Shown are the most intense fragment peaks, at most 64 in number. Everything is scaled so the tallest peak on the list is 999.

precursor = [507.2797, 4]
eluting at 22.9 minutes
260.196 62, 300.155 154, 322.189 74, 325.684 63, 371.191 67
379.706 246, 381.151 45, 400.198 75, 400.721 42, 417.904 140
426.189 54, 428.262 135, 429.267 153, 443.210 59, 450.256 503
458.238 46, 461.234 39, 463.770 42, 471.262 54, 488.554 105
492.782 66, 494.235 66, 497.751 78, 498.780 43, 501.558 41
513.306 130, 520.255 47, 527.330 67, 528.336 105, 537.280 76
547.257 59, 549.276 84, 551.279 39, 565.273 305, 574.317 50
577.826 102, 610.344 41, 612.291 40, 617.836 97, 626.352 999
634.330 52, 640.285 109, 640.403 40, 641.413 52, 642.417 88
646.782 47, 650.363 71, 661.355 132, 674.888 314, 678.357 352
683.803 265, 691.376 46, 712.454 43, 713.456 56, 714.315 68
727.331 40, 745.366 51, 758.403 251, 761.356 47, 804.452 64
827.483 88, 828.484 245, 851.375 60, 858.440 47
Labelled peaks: 463.770 is y7++, 513.306 is y8++ +V, 577.826 is y9++ +E, 626.352 is y10++ +P, 417.904 is y10+++, 674.888 is y11++ +P, 450.256 is y11+++, 322.189 is b3 +LAH, 494.235 is b5 +GD, 565.273 is b6 +A, 678.357 is b7 +L, 617.836 is y10-NH3++, 547.257 is b6-H2O, 537.280 is a6, 650.363 is a7, 381.151 is internal-AHGD
Peptide: LAHGDALPPEVFHTRPIR, 99%
Elemental formula: C92H144N28O24
Calculated mass: 2025.0908 Da
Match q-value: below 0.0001
Taxon: Myxococcus xanthus
Observed mass: 2025.090 Da
Stretches of unproven order: L1-H3, G4-D5, F12-R18
Further peaks fit a co-eluting peptide: ALDALVPVGR (2+), giving 300.155 is b3, 371.191 is b4, 428.262 is y4, 527.330 is y5

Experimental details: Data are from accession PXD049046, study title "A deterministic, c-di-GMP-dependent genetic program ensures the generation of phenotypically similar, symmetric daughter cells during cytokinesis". Species sampled: Myxococcus xanthus. The sample: material: cells; treatment: biotin 100 µM and cephalexin 35 µg/ml; time: 4 h; medium: 1% CTT liquid medium; extract: streptavidin enrichment of biotinylated proteins, on-bead tryptic digest. The digest was prepared with trypsin. Precursors were fragmented using HCD; instrument: Orbitrap Exploris 480.